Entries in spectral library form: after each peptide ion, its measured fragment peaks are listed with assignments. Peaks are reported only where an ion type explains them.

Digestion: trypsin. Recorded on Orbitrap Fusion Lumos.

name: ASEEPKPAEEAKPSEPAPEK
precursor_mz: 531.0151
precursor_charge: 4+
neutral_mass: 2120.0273
peak_list:
  - moz: 1479.75
    int: 999
    annotation: "y14"
  - moz: 854.43
    int: 928
    annotation: "y8"
  - moz: 1704.87
    int: 297
    annotation: "y16"
  - moz: 373.21
    int: 270
    annotation: "y3"
  - moz: 541.30
    int: 239
    annotation: "y5"
  - moz: 1815.92
    int: 221
    annotation: "y17-H2O"
  - moz: 2050.01
    int: 191
    annotation: "y19"
  - moz: 226.16
    int: 167
    annotation: "int PK"
  - moz: 1944.96
    int: 87
    annotation: "y18-H2O"
  - moz: 652.33
    int: 80
    annotation: "y6-H2O"
  - moz: 757.38
    int: 75
    annotation: "y7"
  - moz: 626.32
    int: 75
    annotation: "int PAEEAK"
  - moz: 159.08
    int: 72
    annotation: "b2"
  - moz: 939.44
    int: 72
    annotation: "b9"
  - moz: 1962.96
    int: 64
    annotation: "y18"
  - moz: 1382.69
    int: 59
    annotation: "y13"
  - moz: 217.08
    int: 55
    annotation: "int SE"
  - moz: 656.32
    int: 54
    annotation: "y12 2+"
  - moz: 498.22
    int: 48
    annotation: "int PAEEA"
  - moz: 227.10
    int: 48
    annotation: "int EP"
  - moz: 270.11
    int: 48
    annotation: "b3-H2O"
  - moz: 482.23
    int: 46
    annotation: "int PSEPA"
  - moz: 1164.59
    int: 43
    annotation: "y11-H2O"
  - moz: 355.20
    int: 41
    annotation: "y3-H2O"
Assignment confidence: almost certain, 99%

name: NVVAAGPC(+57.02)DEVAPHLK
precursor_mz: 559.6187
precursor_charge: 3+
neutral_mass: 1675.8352
peak_list:
  - moz: 1165.57
    int: 999
    annotation: "y10"
  - moz: 186.12
    int: 746
    annotation: "a2"
  - moz: 1222.58
    int: 591
    annotation: "y11"
  - moz: 494.31
    int: 578
    annotation: "y4"
  - moz: 908.48
    int: 424
    annotation: "y8"
  - moz: 565.35
    int: 321
    annotation: "y5"
  - moz: 214.12
    int: 299
    annotation: "b2"
  - moz: 1068.51
    int: 290
    annotation: "y9"
  - moz: 1293.63
    int: 254
    annotation: "y12"
  - moz: 664.42
    int: 218
    annotation: "y6"
  - moz: 793.46
    int: 188
    annotation: "y7"
  - moz: 313.19
    int: 123
    annotation: "b3"
  - moz: 397.26
    int: 115
    annotation: "y3"
  - moz: 169.10
    int: 112
    annotation: "int AP"
  - moz: 235.12
    int: 109
    annotation: "int PH"
  - moz: 171.11
    int: 107
    annotation: "int VA"
  - moz: 1364.67
    int: 90
    annotation: "y13"
  - moz: 141.10
    int: 80
    annotation: "int AP-CO"
  - moz: 430.14
    int: 79
    annotation: "int GPC(+57.02)D"
  - moz: 1204.57
    int: 74
    annotation: "y11-H2O"
  - moz: 373.12
    int: 74
    annotation: "int PC(+57.02)D"
  - moz: 315.11
    int: 69
    annotation: "int GPC(+57.02)"
  - moz: 260.20
    int: 65
    annotation: "y2"
  - moz: 147.11
    int: 59
    annotation: "y1"
  - moz: 775.44
    int: 57
    annotation: "y7-H2O"
  - moz: 502.16
    int: 55
    annotation: "int PC(+57.02)DE"
  - moz: 258.09
    int: 53
    annotation: "int PC(+57.02)"
  - moz: 251.15
    int: 39
    annotation: "int HL"
  - moz: 672.27
    int: 33
    annotation: "int PC(+57.02)DEVA"
  - moz: 476.30
    int: 31
    annotation: "y4-H2O"
  - moz: 348.20
    int: 30
    annotation: "int PHL"
  - moz: 155.08
    int: 30
    annotation: "int GP"
  - moz: 601.23
    int: 29
    annotation: "int PC(+57.02)DEV"
Assignment confidence: almost certain, 99%

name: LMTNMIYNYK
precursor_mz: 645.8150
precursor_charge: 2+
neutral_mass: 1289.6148
peak_list:
  - moz: 587.28
    int: 999
    annotation: "y4"
  - moz: 217.14
    int: 962
    annotation: "a2"
  - moz: 1046.50
    int: 853
    annotation: "y8"
  - moz: 700.37
    int: 512
    annotation: "y5"
  - moz: 424.22
    int: 413
    annotation: "y3"
  - moz: 831.41
    int: 389
    annotation: "y6"
  - moz: 347.14
    int: 388
    annotation: "int MTN"
  - moz: 945.45
    int: 346
    annotation: "y7"
  - moz: 245.13
    int: 322
    annotation: "b2"
  - moz: 310.18
    int: 302
    annotation: "y2"
  - moz: 216.10
    int: 292
    annotation: "int TN"
  - moz: 278.11
    int: 212
    annotation: "int YN"
  - moz: 407.19
    int: 194
    annotation: "y3-NH3"
  - moz: 136.08
    int: 184
    annotation: "Imm-Y"
  - moz: 570.26
    int: 180
    annotation: "y4-NH3"
  - moz: 1177.53
    int: 165
    annotation: "y9"
  - moz: 147.11
    int: 161
    annotation: "y1"
  - moz: 1029.47
    int: 154
    annotation: "y8-NH3"
  - moz: 460.22
    int: 140
    annotation: "b4"
  - moz: 129.10
    int: 135
    annotation: "y1-H2O"
  - moz: 1159.53
    int: 111
    annotation: "y9-H2O"
  - moz: 928.43
    int: 108
    annotation: "y7-NH3"
  - moz: 391.20
    int: 100
    annotation: "int IYN"
  - moz: 359.18
    int: 91
    annotation: "int NMI"
  - moz: 250.12
    int: 73
    annotation: "int YN-CO"
  - moz: 130.09
    int: 71
    annotation: "y1-NH3"
  - moz: 246.09
    int: 71
    annotation: "int NM"
  - moz: 233.09
    int: 68
    annotation: "int MT"
  - moz: 441.18
    int: 63
    annotation: "int YNY"
  - moz: 443.20
    int: 63
    annotation: "b4-NH3"
  - moz: 522.24
    int: 62
    annotation: "int NMIY"
  - moz: 346.18
    int: 53
    annotation: "b3"
  - moz: 432.23
    int: 53
    annotation: "a4"
  - moz: 591.26
    int: 47
    annotation: "b5"
  - moz: 814.39
    int: 47
    annotation: "y6-NH3"
  - moz: 1160.52
    int: 45
    annotation: "y9-NH3"
  - moz: 573.25
    int: 41
    annotation: "b5-H2O"
  - moz: 198.09
    int: 41
    annotation: "int TN-H2O"
  - moz: 478.18
    int: 39
    annotation: "int MTNM"
  - moz: 442.21
    int: 37
    annotation: "b4-H2O"
  - moz: 277.15
    int: 37
    annotation: "int IY"
  - moz: 292.17
    int: 37
    annotation: "y2-H2O"
  - moz: 328.17
    int: 37
    annotation: "b3-H2O"
Assignment confidence: almost certain, 99%

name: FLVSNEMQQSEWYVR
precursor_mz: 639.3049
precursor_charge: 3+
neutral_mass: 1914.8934
peak_list:
  - moz: 839.40
    int: 999
    annotation: "y6"
  - moz: 623.33
    int: 741
    annotation: "y4"
  - moz: 967.46
    int: 717
    annotation: "y7"
  - moz: 1095.52
    int: 412
    annotation: "y8"
  - moz: 233.16
    int: 397
    annotation: "a2"
  - moz: 752.37
    int: 379
    annotation: "y5"
  - moz: 261.16
    int: 298
    annotation: "b2"
  - moz: 437.25
    int: 296
    annotation: "y3"
  - moz: 175.12
    int: 290
    annotation: "y1"
  - moz: 950.44
    int: 250
    annotation: "y7-NH3"
  - moz: 690.34
    int: 206
    annotation: "b6"
  - moz: 949.45
    int: 154
    annotation: "b8"
  - moz: 1077.49
    int: 133
    annotation: "b9"
  - moz: 821.40
    int: 119
    annotation: "y6-H2O"
  - moz: 331.12
    int: 113
    annotation: "int SNE"
  - moz: 1060.48
    int: 106
    annotation: "b9-NH3"
  - moz: 274.19
    int: 103
    annotation: "y2"
  - moz: 673.32
    int: 86
    annotation: "b6-NH3"
  - moz: 430.19
    int: 76
    annotation: "int VSNE"
  - moz: 202.08
    int: 73
    annotation: "int SN"
  - moz: 1226.55
    int: 71
    annotation: "y9"
  - moz: 260.11
    int: 56
    annotation: "int MQ"
  - moz: 360.23
    int: 53
    annotation: "b3"
Assignment confidence: almost certain, 99%

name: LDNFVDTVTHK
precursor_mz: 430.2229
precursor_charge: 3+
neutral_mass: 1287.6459
peak_list:
  - moz: 700.36
    int: 999
    annotation: "y6"
  - moz: 230.08
    int: 591
    annotation: "int DN"
  - moz: 799.43
    int: 555
    annotation: "y7"
  - moz: 385.22
    int: 532
    annotation: "y3"
  - moz: 284.17
    int: 490
    annotation: "y2"
  - moz: 120.08
    int: 409
    annotation: "Imm-F"
  - moz: 343.16
    int: 390
    annotation: "b3"
  - moz: 585.34
    int: 353
    annotation: "y5"
  - moz: 234.12
    int: 339
    annotation: "int NF-CO"
  - moz: 201.12
    int: 323
    annotation: "a2"
  - moz: 239.11
    int: 307
    annotation: "int TH"
  - moz: 682.35
    int: 274
    annotation: "y6-H2O"
  - moz: 229.12
    int: 240
    annotation: "b2"
  - moz: 266.16
    int: 235
    annotation: "y2-H2O"
  - moz: 462.24
    int: 220
    annotation: "a4"
  - moz: 377.15
    int: 195
    annotation: "int DNF"
  - moz: 484.29
    int: 188
    annotation: "y4"
  - moz: 490.23
    int: 169
    annotation: "b4"
  - moz: 946.50
    int: 158
    annotation: "y8"
  - moz: 781.42
    int: 145
    annotation: "y7-H2O"
  - moz: 147.11
    int: 140
    annotation: "y1"
  - moz: 129.10
    int: 131
    annotation: "y1-H2O"
  - moz: 262.12
    int: 115
    annotation: "int NF"
  - moz: 367.21
    int: 89
    annotation: "y3-H2O"
  - moz: 202.08
    int: 73
    annotation: "int DN-CO"
  - moz: 130.09
    int: 62
    annotation: "y1-NH3"
  - moz: 567.32
    int: 59
    annotation: "y5-H2O"
  - moz: 572.27
    int: 56
    annotation: "b5-NH3"
  - moz: 211.12
    int: 52
    annotation: "int TH-CO"
  - moz: 338.18
    int: 49
    annotation: "int VTH"
Assignment confidence: almost certain, 99%